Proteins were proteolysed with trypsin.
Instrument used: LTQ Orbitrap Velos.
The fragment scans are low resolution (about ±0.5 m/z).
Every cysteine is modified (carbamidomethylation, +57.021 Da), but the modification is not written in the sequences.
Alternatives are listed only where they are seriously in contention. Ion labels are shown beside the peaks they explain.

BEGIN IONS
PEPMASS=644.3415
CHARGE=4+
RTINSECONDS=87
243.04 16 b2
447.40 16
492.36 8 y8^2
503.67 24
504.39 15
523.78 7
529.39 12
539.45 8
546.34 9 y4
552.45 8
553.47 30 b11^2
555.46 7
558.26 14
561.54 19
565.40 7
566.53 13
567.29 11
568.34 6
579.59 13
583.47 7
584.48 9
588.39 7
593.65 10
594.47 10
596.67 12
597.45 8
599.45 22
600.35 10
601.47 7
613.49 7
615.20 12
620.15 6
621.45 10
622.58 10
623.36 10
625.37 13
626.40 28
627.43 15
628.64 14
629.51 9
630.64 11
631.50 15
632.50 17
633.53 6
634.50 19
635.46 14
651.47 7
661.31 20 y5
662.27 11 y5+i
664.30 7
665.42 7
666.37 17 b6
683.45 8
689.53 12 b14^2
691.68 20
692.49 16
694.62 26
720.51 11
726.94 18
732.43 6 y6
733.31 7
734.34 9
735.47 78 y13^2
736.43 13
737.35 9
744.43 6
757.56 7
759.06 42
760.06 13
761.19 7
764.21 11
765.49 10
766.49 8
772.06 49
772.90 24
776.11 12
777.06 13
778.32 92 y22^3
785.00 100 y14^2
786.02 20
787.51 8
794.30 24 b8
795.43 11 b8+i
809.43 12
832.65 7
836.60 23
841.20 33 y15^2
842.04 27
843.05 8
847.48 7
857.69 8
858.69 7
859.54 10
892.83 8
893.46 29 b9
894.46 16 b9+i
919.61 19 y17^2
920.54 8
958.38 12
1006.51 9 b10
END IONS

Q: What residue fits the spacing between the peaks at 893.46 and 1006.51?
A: The gap equals 113.05 and corresponds to leucine or isoleucine (L/I), which has a residue mass of 113.08.

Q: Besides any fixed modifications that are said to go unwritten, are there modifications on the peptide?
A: No.

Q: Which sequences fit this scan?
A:
  LEPVQVAGVLVSNATLHNADEIER - 0.99

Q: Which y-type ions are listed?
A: y4, y5, y6, y8, y13, y14, y15, y17 and y22.

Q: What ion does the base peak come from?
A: The m/z 785.00 peak is y14^2, meaning the last 14 residues (VSNATLHNADEIER), charge 2+.